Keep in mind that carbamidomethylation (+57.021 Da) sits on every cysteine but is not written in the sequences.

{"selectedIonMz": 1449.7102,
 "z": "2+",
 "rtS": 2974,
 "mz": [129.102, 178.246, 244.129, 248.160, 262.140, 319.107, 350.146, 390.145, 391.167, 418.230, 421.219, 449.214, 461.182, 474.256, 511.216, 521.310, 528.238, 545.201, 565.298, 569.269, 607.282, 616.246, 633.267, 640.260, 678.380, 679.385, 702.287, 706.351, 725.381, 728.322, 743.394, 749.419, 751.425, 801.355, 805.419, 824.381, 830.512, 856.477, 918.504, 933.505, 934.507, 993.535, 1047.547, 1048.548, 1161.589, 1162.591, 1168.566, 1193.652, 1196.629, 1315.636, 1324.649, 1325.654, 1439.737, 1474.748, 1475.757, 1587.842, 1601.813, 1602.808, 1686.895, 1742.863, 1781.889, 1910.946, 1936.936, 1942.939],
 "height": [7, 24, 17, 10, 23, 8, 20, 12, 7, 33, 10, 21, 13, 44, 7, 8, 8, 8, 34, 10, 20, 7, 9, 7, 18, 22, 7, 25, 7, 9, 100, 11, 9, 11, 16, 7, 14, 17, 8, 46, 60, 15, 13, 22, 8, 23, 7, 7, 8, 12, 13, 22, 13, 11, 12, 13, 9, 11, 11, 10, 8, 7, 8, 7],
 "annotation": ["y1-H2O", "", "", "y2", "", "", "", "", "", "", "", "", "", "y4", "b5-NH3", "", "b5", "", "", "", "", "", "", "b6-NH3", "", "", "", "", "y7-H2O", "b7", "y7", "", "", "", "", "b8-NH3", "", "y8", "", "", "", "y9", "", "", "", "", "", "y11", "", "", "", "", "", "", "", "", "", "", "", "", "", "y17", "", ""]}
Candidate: AVDNQEALFETCDIVSLHIPATPETK 90%
Modified residues: only the fixed ones; Share of listed intensity explained: 25%; Cleavages seen: 9 of 25; Observed mass: 2897.406 Da

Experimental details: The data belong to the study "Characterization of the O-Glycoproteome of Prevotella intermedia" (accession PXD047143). In terms of species, the sample is from Prevotella intermedia ATCC 25611 = DSM 20706. Sample conditions: strain: ATCC 25611. Digested with trypsin. Instrument for these spectra: Orbitrap Fusion Lumos.